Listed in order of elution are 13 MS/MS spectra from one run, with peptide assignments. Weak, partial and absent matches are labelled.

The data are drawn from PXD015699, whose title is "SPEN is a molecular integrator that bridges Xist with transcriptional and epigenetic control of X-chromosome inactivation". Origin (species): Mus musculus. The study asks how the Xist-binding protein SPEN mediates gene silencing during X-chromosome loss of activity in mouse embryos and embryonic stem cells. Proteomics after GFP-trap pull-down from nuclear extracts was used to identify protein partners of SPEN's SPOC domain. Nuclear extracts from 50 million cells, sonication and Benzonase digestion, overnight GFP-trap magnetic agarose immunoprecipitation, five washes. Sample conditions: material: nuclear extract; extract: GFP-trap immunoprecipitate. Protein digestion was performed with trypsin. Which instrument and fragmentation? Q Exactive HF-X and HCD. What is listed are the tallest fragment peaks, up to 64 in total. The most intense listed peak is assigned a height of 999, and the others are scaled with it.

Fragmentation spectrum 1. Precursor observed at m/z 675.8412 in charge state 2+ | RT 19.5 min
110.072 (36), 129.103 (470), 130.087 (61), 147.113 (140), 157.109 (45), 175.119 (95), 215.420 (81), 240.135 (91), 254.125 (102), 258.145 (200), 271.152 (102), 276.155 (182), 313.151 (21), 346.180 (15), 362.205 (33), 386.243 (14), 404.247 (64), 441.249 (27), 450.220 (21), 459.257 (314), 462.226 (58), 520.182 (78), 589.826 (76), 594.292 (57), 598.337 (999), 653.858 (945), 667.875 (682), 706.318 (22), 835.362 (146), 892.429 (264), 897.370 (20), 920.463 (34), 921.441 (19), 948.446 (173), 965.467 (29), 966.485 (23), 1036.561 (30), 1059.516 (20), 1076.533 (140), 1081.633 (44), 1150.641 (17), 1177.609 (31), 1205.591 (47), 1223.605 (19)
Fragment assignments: y1 147.113; y3 362.205; y4 459.257; b8 892.429; y1-H2O 129.103; y1-NH3 130.087; y2-NH3 258.145; y4-H2O 441.249; int PSQ 313.151; H immonium 110.072
Proposed peptides:
* SAHRLDPDPSQK | fairly high, 90%

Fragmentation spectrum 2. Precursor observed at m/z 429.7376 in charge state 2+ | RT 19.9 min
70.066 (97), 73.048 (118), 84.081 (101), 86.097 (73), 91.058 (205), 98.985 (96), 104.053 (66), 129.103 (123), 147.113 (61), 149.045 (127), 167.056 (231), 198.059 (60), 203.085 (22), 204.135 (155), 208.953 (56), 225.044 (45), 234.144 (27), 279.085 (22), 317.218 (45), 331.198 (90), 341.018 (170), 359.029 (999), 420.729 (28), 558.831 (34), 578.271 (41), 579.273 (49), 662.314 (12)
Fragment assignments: y1 147.113; y2 204.135; y3 317.218; y1-H2O 129.103; p-H2O²⁺ 420.729; P immonium 70.066; K-NH3 immonium 84.081; L/I immonium 86.097
Proposed peptides:
* AQTSPGLGK | fairly high, 90%

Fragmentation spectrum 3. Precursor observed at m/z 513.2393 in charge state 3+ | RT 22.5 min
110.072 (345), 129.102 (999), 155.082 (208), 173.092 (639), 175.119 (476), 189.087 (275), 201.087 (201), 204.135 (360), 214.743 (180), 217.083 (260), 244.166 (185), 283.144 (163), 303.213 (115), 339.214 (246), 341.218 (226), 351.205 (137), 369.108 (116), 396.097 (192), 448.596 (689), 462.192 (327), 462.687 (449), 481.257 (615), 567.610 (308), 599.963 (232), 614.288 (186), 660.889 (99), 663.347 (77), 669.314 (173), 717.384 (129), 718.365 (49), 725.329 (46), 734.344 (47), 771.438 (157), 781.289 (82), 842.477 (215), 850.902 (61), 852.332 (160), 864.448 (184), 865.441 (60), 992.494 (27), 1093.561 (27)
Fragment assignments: y2 303.213; y5 717.384; y6 864.448; y7 992.494; y8 1093.561; y10²⁺ 669.314; b2 201.087; y1-H2O 129.102; y11-NH3²⁺ 725.329; a2 173.092; H immonium 110.072
Proposed peptides:
* AEEDTQFNYHRK | high, 99%

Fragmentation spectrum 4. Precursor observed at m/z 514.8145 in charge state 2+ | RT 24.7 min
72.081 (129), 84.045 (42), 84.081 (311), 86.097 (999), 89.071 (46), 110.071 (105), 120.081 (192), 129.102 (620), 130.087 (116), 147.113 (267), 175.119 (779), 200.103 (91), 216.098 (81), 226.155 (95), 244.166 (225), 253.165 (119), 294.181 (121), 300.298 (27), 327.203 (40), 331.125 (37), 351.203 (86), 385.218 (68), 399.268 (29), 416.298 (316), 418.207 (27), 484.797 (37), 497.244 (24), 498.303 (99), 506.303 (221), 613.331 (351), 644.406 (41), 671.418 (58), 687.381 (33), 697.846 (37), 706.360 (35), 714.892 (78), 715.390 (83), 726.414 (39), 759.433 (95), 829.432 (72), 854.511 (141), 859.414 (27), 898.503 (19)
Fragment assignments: y1 175.119; y3 416.298; y5 644.406; y6 759.433; b3 385.218; b4 498.303; b5 613.331; b6 726.414; b7 854.511; y3-NH3 399.268; y7-NH3 898.503; b2-NH3 253.165; p-NH3²⁺ 506.303; K-NH3 immonium 84.081; L/I immonium 86.097
Proposed peptides:
* IRDIDLKR | high, 99%

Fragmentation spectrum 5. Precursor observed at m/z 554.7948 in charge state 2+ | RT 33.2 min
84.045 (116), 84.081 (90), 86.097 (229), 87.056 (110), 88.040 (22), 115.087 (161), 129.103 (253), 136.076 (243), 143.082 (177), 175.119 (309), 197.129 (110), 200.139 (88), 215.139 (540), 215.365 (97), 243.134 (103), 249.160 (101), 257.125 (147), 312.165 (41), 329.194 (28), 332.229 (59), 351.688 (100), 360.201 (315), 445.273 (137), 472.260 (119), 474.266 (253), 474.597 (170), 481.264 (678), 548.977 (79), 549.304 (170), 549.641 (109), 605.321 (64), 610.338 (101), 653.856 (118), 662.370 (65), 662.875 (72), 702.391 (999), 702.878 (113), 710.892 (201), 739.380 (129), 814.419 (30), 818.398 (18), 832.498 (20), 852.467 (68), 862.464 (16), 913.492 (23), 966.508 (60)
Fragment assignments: y3 332.229; y5 610.338; y6 739.380; y7 852.467; y8 966.508; b2 143.082; b3 257.125; y1-H2O 129.103; a2 115.087; E-H2O immonium 84.045; K-NH3 immonium 84.081; L/I immonium 86.097; N immonium 87.056
Proposed peptides:
* AANLEMFKGK | high, 99%

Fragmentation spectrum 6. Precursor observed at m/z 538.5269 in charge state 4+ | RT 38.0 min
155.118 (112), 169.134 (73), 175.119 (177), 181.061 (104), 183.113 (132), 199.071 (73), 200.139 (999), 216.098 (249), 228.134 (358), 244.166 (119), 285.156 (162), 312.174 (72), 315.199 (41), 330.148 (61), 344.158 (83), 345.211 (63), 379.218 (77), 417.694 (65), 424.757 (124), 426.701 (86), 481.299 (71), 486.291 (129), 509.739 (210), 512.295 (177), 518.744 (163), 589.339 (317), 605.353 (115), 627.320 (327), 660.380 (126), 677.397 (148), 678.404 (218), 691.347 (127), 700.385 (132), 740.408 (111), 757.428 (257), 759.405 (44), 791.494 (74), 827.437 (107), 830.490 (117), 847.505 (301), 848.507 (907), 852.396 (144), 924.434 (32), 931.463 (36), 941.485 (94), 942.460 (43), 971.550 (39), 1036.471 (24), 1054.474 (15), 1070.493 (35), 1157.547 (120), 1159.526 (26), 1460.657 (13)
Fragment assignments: y5 589.339; y6 660.380; y7 757.428; y7²⁺ 379.218; b8 852.396; b8²⁺ 426.701; b10²⁺ 518.744; y7-NH3 740.408; y8-NH3 827.437; b8-H2O²⁺ 417.694; b10-H2O²⁺ 509.739; int PTM 330.148
Proposed peptides:
* ERGPSHSTPSLASSPAPTMIK | fairly high, 90%
Apparently also in the isolation window: NIGLGFKTPK [z=2] - b2 228.134; y2 244.166; b3 285.156; y3 345.211; y6 677.397; y8 847.505

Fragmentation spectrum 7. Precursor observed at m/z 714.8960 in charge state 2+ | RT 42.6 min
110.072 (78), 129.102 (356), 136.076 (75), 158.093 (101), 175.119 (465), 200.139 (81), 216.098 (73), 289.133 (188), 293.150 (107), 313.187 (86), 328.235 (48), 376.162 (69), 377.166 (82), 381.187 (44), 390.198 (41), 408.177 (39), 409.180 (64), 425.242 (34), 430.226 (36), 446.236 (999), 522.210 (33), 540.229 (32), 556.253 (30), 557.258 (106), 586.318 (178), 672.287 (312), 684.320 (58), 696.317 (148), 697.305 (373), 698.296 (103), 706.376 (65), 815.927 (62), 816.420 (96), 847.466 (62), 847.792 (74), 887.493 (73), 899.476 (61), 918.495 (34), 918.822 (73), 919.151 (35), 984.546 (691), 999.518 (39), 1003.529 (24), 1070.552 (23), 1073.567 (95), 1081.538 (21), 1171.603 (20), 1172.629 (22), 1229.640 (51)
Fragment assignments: y3 390.198; y5 586.318; y9 1073.567; y10 1172.629; y11 1229.640; b2 200.139; y1-H2O 129.102; p-NH3²⁺ 706.376
Proposed peptides:
* AKGVWSTLPVNEK | fairly high, 90%

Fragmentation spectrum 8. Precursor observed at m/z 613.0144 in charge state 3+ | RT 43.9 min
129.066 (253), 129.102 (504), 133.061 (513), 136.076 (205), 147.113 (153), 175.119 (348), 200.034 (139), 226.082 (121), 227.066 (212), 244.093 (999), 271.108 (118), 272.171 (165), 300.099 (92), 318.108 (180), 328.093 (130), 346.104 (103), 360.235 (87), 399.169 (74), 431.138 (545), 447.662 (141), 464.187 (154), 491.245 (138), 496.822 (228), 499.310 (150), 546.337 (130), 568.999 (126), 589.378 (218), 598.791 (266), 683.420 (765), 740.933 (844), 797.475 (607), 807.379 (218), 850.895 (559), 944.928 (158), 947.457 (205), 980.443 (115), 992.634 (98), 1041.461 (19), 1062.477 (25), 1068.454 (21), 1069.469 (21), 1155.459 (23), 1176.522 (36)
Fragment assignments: y1 175.119; y4 499.310; y9 992.634; y9²⁺ 496.822; y11²⁺ 589.378; y14²⁺ 740.933; y15²⁺ 797.475; b2 244.093; b2-H2O 226.082; b2-NH3 227.066
Proposed peptides:
* DQLDSTGKPLVALPARR | fairly high, 90%

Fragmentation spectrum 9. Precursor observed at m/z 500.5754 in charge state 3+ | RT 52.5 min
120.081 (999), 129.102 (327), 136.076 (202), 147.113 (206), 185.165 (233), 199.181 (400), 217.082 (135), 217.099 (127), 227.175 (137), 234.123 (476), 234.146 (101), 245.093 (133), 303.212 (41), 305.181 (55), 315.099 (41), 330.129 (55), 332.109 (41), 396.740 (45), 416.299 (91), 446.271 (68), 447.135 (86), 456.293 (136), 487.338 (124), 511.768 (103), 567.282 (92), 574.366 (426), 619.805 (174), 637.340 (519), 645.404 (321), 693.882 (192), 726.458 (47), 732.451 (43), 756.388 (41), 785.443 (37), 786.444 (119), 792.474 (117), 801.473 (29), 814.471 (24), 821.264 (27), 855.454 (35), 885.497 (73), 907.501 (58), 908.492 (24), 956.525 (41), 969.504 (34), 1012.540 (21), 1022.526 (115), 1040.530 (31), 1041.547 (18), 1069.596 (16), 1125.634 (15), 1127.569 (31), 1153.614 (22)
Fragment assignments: y1 147.113; y2 303.212; y3 416.299; y4 487.338; y5 574.366; y6 645.404; y7 792.474; y7²⁺ 396.740; y8 907.501; y9 1022.526; y9²⁺ 511.768; y11²⁺ 619.805; y1-H2O 129.102; y10-H2O²⁺ 567.282; b2-NH3 245.093; a2 234.123; int SE 217.082; int SED 332.109; int SEDD 447.135; F immonium 120.081
Proposed peptides:
* NFSEDDFASALRK | high, 99%

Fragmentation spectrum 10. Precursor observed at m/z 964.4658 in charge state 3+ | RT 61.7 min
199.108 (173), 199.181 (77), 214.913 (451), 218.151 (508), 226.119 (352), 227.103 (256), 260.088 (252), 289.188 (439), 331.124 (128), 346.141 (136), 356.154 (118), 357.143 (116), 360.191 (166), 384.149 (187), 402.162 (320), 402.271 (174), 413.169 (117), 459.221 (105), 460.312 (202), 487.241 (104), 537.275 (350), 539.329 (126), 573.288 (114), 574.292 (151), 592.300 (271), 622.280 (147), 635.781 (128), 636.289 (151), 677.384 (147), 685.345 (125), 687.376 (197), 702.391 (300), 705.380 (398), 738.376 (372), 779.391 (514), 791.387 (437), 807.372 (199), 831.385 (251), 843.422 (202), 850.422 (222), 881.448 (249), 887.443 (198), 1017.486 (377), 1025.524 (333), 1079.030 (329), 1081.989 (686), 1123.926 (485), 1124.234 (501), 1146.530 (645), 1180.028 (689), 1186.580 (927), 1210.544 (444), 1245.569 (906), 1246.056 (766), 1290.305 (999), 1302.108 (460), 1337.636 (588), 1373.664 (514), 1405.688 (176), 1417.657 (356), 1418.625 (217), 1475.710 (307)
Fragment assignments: y2 218.151; y3 289.188; y4 402.271; b16²⁺ 1017.486; b17²⁺ 1081.989; b20²⁺ 1245.569; b21²⁺ 1302.108; b22²⁺ 1337.636; y10-H2O 1025.524; b11-NH3 1417.657
Proposed peptides:
* DELQSERNYLWREENAEQQALAAK | low, 60%

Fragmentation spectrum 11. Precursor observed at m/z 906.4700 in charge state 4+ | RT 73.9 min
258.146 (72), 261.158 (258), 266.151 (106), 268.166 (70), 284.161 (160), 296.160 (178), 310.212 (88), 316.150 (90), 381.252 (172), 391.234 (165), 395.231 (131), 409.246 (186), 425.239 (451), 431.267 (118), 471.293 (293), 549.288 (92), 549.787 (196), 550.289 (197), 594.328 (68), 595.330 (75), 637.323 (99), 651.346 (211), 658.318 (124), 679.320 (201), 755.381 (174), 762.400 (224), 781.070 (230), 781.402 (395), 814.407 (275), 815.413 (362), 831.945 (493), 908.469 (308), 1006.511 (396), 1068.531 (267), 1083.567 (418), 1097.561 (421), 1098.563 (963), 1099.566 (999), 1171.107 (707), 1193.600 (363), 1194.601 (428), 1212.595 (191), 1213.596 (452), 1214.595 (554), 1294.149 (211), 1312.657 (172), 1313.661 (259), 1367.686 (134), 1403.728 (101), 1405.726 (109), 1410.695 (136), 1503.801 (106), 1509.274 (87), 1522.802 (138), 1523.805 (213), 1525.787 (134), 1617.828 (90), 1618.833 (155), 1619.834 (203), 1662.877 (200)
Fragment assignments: y2 261.158; y4 471.293; y15 1662.877; y15²⁺ 831.945; y21²⁺ 1171.107; y21³⁺ 781.070; y26²⁺ 1410.695; b3 296.160; b4 409.246; b4-H2O 391.234; a3 268.166; a4 381.252; int PVS-H2O 266.151; int PVS 284.161; int PTPV 395.231; int PPSPYH 679.320; y21³⁺+i 781.402
Proposed peptides:
* [Gln->pyro-Glu]-QALLPTPVSFGSTPPSPYHPPPQSEQVNSKPLNK | low, 60%
Apparently also in the isolation window: IDSIPHLNNSTPLVDPSVYGYGVQK [z=3] - b3 316.150; y5 594.328; y6 651.346; y7 814.407; y10 1097.561; y11 1212.595

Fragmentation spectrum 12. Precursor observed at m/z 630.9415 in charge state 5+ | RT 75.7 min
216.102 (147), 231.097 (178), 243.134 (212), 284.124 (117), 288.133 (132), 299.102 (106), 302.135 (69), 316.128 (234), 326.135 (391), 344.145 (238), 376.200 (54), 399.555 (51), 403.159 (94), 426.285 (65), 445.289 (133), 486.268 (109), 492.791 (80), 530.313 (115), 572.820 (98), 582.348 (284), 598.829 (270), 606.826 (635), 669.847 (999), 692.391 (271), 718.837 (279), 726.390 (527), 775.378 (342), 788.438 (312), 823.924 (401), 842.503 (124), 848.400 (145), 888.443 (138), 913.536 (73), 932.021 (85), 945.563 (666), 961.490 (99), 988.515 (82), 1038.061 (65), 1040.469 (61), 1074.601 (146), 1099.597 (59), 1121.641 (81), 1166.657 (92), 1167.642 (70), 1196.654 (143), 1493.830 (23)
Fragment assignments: y4 445.289; y5 582.348; y7 842.503; y8 913.536; y9²⁺ 492.791; y10 1099.597; y11 1196.654; y11²⁺ 598.829; y11³⁺ 399.555; y19³⁺ 692.391
Proposed peptides:
* AGGAFSNALSSLNVLRPGEIPDAAFIHAARK | fairly high, 90%

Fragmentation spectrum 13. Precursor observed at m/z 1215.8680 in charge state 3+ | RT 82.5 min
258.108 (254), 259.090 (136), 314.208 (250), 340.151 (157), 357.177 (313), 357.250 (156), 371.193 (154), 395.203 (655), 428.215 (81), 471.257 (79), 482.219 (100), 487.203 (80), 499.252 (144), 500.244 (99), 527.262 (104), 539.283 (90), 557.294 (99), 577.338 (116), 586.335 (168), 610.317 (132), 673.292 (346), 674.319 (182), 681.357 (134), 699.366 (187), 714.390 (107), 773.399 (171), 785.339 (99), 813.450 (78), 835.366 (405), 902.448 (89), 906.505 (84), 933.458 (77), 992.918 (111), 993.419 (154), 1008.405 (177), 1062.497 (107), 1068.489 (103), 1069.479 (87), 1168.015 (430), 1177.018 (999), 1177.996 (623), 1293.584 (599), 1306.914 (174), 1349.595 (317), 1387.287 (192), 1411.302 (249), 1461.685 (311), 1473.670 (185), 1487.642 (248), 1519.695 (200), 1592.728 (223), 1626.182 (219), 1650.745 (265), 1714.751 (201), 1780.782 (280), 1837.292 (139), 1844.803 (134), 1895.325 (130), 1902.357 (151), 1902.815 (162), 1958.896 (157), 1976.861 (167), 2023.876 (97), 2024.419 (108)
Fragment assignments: y3 395.203; y5 673.292; y8 1008.405; y14²⁺ 835.366; y17²⁺ 992.918; y20²⁺ 1177.018; b6 527.262; b8 773.399; b9 902.448; b12 1293.584; b18 1976.861; b29²⁺ 1626.182; y20-H2O²⁺ 1168.015; b17-NH3 1844.803; y17²⁺+i 993.419
Proposed peptides:
* GGPPFAFVEFEDPRDAEDAVYGRDGYDYDGYR | fairly high, 90%